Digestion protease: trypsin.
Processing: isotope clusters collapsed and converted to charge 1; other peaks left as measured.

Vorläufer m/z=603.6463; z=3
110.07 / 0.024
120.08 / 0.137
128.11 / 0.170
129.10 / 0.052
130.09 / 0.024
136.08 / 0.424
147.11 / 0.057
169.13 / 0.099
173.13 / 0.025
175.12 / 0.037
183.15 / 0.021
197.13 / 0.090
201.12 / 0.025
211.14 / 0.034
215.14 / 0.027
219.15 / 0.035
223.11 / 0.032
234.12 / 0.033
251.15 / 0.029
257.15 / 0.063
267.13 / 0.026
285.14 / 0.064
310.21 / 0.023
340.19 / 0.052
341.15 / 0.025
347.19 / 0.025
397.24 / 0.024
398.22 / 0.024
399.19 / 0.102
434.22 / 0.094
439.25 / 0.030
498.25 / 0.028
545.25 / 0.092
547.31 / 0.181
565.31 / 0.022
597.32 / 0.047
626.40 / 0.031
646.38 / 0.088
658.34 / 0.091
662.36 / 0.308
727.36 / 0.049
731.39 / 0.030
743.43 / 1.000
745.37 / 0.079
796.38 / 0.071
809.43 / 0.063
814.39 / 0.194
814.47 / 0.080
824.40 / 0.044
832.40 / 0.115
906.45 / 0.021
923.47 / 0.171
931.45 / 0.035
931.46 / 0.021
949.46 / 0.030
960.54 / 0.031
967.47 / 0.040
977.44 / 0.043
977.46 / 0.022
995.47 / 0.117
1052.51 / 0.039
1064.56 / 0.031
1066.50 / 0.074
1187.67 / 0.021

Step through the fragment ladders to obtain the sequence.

The precursor appears at m/z 603.6463 with charge 3+; its neutral mass is 1807.917 Da.

The y ladder begins at 19.018 (water plus a proton) and is read from the C-terminus:
y1 147.11: +128.09 = K
y3 347.19: +200.08 = a gap (could be A + E, in either order)
y4 434.22: +87.03 = S
y5 547.31: +113.09 = L/I
y6 646.38: +99.07 = V
y7 743.43: +97.05 = P
y8 814.47: +71.04 = A
y10 1064.56: +250.09 = a gap (could be S + Y, in either order)
Remaining mass between the last y ion and MH+: 744.36 = unidentified residues

From the N-terminus, the b series, with one proton (1.007) as its origin:
b2 251.15: +250.14 = a gap (could be H + L/I, in either order)
b3 398.22: +147.07 = F
b4 545.25: +147.03 = M(+15.99)
b5 658.34: +113.09 = L/I
b6 745.37: +87.03 = S
b7 832.40: +87.03 = S
b8 995.47: +163.07 = Y
b9 1066.50: +71.03 = A

Partial sequence: (250.14 Da)FM(ox)LSSYAPVLS(200.08 Da)K. L = Leu or Ile.

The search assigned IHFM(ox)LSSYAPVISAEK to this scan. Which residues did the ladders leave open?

The gap of 250.14 is IH, calculated 250.143.
The gap of 200.08 is AE, calculated 200.080.
The peptide's calculated mass is 1807.918 Da.

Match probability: 99%
Peak identities: Imm-H = 110.07, Imm-F = 120.08, y1-H2O = 129.10, y1-NH3 = 130.09, Imm-Y = 136.08, y1 = 147.11, int PV-CO = 169.13, int LS-CO = 173.13, int PV = 197.13, int LS = 201.12, b2 = 251.15, int PVI = 310.21, y3 = 347.19, int PVIS = 397.24, b3 = 398.22, y4 = 434.22, b4 = 545.25, y5 = 547.31, int PVISAE = 597.32, y6 = 646.38, b5 = 658.34, b6-H2O = 727.36, y7 = 743.43, b6 = 745.37, b7-H2O = 814.39, y8 = 814.47, b7 = 832.40, b8-CH4SO = 931.46, a8 = 967.47, b8-H2O = 977.46, b8 = 995.47, y10 = 1064.56, b9 = 1066.50